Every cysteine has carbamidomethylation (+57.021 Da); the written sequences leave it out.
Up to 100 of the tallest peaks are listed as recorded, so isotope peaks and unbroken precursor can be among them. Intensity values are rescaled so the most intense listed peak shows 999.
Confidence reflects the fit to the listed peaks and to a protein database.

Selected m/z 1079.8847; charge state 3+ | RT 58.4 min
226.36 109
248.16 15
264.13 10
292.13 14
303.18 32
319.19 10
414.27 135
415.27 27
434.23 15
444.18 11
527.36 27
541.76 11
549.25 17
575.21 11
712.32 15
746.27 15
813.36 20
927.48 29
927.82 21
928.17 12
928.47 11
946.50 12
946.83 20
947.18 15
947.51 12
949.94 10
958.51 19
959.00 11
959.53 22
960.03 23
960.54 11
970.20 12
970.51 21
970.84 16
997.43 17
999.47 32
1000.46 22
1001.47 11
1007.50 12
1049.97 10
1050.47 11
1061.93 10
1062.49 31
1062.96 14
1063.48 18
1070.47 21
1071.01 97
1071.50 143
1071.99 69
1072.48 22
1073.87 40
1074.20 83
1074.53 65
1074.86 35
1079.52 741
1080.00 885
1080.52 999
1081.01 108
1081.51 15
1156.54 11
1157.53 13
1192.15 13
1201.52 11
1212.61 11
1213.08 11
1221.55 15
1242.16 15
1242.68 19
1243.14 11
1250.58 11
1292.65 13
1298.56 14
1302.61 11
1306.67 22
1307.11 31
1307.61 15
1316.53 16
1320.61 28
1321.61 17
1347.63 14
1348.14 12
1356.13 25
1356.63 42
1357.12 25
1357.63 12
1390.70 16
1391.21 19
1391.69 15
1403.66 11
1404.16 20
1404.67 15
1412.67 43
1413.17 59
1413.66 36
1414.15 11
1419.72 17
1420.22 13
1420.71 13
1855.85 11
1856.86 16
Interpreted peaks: y4 414.27 | y5 +L 527.36 | y19++ 959.53 | y24++ 1242.16 | y25++ +E 1306.67 | b12 1221.55 | b13 +V 1320.61 | b23++ 1157.53 | b27++ 1356.13 | b28++ +L 1412.67 | b13-H2O 1302.61 | b28-H2O++ 1403.66 | prec-H2O+++ 1073.87 | y4 isotope 415.27 | y19++ isotope 960.03 | prec-H2O+++ isotope 1074.20 | prec-H2O+++ 2nd isotope 1074.53 | prec-H2O+++ 3rd isotope 1074.86 | b13 isotope 1321.61 | b27++ isotope 1356.63 | b27++ 2nd isotope 1357.12 | b27++ 3rd isotope 1357.63 | b28-H2O++ isotope 1404.16 | b28-H2O++ 2nd isotope 1404.67 | b28++ isotope 1413.17 | b28++ 2nd isotope 1413.66 | b28++ 3rd isotope 1414.15
Peptide candidates: {"EAEAGPAETHDLVGPELTSGHNTQGLVLPLGK": 0.90}
Calculated mass: 3236.6313 Da
Share of listed intensity explained: 17%
Backbone bonds with an ion: 7 of 31
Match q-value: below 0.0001

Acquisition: The sample was prepared from Homo sapiens. The study tests whether a molecular glue-based PROTAC (CV2a), linking a 14-3-3/ERα stabilizer to a VHL ligand, stabilizes the 14-3-3/ERα complex in cells. MCF7 cells were treated with vehicle (DMSO) or 10 µM CV2a for 6 or 24 h, and endogenous 14-3-3 was immunoprecipitated and its interactors were profiled by label-free LC-MS/MS. Pan-14-3-3 antibody immunoprecipitation from 1 mg lysate on protein A/G magnetic beads, on-bead trypsin digestion, C18 desalting; nanoLC C18 50 cm, 68 min gradient, Orbitrap Exploris 480, DDA HCD positive mode. Sample conditions: strain: MCF7; material: cells; extract: pan-14-3-3 immunoprecipitation. Enzymatic digestion was performed using trypsin. These are HCD spectra acquired on Orbitrap Exploris 480.